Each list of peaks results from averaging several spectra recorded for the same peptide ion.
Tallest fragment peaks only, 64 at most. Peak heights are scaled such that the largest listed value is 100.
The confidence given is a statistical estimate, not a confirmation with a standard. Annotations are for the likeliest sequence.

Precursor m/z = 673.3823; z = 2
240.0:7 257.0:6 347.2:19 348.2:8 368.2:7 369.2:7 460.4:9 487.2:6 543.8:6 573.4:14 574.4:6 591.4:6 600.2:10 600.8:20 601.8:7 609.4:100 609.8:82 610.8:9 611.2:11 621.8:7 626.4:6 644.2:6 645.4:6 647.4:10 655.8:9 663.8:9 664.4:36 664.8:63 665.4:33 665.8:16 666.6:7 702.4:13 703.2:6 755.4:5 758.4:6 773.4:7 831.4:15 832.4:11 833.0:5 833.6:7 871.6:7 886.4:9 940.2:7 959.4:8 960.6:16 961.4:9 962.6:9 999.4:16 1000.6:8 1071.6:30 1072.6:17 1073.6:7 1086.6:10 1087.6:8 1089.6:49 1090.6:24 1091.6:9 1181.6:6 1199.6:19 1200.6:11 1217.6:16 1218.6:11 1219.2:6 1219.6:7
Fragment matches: 347.2 is y3+ | 460.4 is y4+ | 573.4 is y5+ | 702.4 is y6+ | 831.4 is y7+ | 960.6 is y8+ | 1089.6 is y9+ | 1217.6 is y10+ | 609.4 is y10++ | 644.2 is b5+ | 773.4 is b6+ | 886.4 is b7+ | 999.4 is b8+ | 1086.6 is b9+ | 543.8 is b9++ | 1199.6 is b10+ | 1071.6 is y9-H2O+ | 240.0 is b2-NH3+ | 368.2 is b3-H2O+ | 369.2 is b3-NH3+ | 626.4 is b5-H2O+ | 755.4 is b6-H2O+ | 1181.6 is b10-H2O+ | 487.2 is a4+ | 664.8 is parent-H2O++ | 574.4 is y5+ isotope | 961.4 is y8+ isotope | 1000.6 is b8+ isotope | 1072.6 is y9-H2O+ isotope | 1087.6 is b9+ isotope | 1090.6 is y9+ isotope | 1218.6 is y10+ isotope
Candidates:
1. KKEEEEIISLK (confidence 0.99)
Modified residues: none
Calculated monoisotopic mass: 1344.7500 Da
Matched intensity: 58%
Bond coverage: 10 of 10
Order not fixed by the main ion series: none

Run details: The biological material was derived from Danio rerio. Acquired with CID fragmentation. Fragment masses are of low resolution, good to about 0.5 m/z.